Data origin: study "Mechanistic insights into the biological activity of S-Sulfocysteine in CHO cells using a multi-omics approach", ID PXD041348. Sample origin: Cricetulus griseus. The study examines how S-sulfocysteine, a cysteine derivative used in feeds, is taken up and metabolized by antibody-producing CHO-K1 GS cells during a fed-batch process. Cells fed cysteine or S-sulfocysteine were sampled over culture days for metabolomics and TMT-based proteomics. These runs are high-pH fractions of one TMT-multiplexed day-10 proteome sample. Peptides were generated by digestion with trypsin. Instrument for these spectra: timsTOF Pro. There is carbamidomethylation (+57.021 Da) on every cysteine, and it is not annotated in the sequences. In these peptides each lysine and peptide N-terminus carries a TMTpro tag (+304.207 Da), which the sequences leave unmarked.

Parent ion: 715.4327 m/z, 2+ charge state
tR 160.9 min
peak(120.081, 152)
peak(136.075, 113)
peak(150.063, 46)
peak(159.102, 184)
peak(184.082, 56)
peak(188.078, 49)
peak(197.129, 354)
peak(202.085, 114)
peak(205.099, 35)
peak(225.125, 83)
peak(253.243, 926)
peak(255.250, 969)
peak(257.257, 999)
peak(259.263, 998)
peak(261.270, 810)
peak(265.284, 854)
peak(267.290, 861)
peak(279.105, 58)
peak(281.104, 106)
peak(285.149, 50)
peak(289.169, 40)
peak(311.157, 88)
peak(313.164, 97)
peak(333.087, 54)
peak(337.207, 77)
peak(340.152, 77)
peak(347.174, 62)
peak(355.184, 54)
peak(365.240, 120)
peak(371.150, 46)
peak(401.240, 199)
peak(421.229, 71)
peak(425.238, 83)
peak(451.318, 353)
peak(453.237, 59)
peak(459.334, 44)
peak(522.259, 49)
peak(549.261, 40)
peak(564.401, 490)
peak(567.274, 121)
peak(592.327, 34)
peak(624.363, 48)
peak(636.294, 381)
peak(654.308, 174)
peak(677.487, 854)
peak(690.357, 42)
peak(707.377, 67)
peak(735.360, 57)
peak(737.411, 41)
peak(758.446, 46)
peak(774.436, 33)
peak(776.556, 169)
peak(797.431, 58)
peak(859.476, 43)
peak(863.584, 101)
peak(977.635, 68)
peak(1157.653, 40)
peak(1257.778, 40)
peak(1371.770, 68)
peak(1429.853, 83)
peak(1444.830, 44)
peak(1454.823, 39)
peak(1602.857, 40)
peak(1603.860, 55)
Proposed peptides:
1) DM[Oxidation]SVLLK - 99%
Mods: oxidation on M2 | Elemental formula: C51[13C]14H114N10[15N]4O18S | Monoisotopic mass: 1428.8507 Da | Precursor error: +0.1 ppm | Explained intensity: 22% | Measured neutral mass: 1428.851 Da
Marked peaks: 451.318: y1; 549.261: b2-H2O; 564.401: y2; 567.274: b2; 636.294: b3-H2O; 654.308: b3; 677.487: y3; 735.360: b4-H2O; 776.556: y4; 863.584: y5; 1429.853: parent